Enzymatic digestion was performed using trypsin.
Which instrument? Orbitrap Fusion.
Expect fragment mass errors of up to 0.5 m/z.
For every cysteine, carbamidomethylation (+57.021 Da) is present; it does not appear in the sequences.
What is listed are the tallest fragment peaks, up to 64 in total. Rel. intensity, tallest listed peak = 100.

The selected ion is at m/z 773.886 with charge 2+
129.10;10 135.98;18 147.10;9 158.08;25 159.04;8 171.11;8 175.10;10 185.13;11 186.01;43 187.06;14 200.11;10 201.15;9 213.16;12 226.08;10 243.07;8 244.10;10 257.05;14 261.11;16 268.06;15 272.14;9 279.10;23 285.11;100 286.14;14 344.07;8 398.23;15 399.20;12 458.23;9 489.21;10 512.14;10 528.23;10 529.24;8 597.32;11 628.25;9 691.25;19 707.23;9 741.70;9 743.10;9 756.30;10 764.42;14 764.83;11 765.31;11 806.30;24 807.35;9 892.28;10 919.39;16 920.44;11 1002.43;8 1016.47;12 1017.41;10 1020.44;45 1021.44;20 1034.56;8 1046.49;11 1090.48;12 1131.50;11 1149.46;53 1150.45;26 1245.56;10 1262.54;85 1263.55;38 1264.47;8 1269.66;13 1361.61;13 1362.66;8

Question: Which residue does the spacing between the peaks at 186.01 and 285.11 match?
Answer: Difference 99.10, in line with valine (V) (residue mass 99.07).

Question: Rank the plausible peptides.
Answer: NAVIETIDSDLDNK (0.99)

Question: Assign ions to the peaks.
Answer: 147.10 y1 | 261.11 y2 | 489.21 y4 | 691.25 y6 | 806.30 y7 | 919.39 y8 | 1020.44 y9 | 1149.46 y10 | 1262.54 y11 | 1361.61 y12 | 186.01 b2 | 285.11 b3 | 398.23 b4 | 628.25 b6 | 129.10 y1-H2O | 243.07 y2-H2O | 244.10 y2-NH3 | 1002.43 y9-H2O | 1131.50 y10-H2O | 1245.56 y11-NH3 | 268.06 b3-NH3 | 158.08 a2 | 257.05 a3 | 764.83 precursor-H2O^2 | 807.35 y7 M+1 | 920.44 y8 M+1 | 1021.44 y9 M+1 | 1150.45 y10 M+1 | 1263.55 y11 M+1 | 1362.66 y12 M+1

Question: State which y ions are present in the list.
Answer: y1, y2, y4, y6, y7, y8, y9, y10, y11 and y12.